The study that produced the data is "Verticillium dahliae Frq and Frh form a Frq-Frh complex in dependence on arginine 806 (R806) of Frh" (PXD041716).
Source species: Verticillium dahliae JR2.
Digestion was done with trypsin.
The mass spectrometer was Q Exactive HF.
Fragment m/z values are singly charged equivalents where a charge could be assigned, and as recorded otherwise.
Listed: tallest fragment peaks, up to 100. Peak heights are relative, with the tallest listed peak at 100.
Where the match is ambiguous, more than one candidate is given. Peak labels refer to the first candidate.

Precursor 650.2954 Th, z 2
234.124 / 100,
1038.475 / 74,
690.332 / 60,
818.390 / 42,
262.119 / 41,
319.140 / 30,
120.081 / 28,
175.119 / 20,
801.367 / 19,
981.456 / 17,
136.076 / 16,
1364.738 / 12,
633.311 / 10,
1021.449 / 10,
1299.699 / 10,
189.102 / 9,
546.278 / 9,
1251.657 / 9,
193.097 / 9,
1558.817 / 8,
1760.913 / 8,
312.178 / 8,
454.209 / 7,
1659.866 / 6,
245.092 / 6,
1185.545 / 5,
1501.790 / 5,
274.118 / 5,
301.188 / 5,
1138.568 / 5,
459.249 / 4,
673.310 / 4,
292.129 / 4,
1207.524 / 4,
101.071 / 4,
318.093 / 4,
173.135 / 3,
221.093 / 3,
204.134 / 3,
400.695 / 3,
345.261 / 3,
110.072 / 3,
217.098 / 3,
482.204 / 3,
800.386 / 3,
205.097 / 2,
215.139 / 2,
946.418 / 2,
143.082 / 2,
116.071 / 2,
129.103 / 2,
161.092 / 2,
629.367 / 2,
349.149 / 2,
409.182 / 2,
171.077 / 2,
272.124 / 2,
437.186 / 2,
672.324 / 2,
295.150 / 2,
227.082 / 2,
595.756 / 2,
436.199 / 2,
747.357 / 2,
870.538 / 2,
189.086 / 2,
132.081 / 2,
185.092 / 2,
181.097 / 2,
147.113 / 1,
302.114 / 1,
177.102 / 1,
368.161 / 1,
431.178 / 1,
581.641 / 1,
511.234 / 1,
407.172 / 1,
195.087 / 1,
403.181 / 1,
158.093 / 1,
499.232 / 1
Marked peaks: 101.071 (imm. Q), 110.072 (imm. H), 120.081 (imm. F), 136.076 (imm. Y), 158.093 (y1-NH3), 175.119 (y1), 177.102 (int(FG-CO)), 193.097 (int(GY-CO)), 205.097 (int(FG)), 221.093 (int(GY)), 234.124 (a2), 262.119 (b2), 292.129 (int(YQ)), 295.150 (y2-NH3), 312.178 (y2), 319.140 (b3), 349.149 (int(GYQ)), 368.161 (int(FGY)), 400.695 (y7-H2O^2+), 454.209 (a4), 459.249 (y3), 482.204 (b4), 511.234 (y9-NH3^2+), 546.278 (y4), 633.311 (y5), 672.324 (y6-H2O), 673.310 (y6-NH3), 690.332 (y6), 800.386 (y7-H2O), 801.367 (y7-NH3), 818.390 (y7), 981.456 (y8), 1021.449 (y9-NH3), 1038.475 (y9), 1185.545 (y10)
Putative IDs:
* [Carbamidomethyl]-GFGYQGSSFHR | 85%
Modified residues: carbamidomethylation on the N-terminus; Monoisotopic mass: 1298.5792 Da; Precursor error: -2.3 ppm; Cleavages seen: 10 of 10; Source protein: Peptidyl-prolyl cis-trans isomerase (BJF96_g9547, A0A2J8BQY5); Taxon: Verticillium dahliae; Observed mass: 1298.576 Da; Stretches of unproven order: none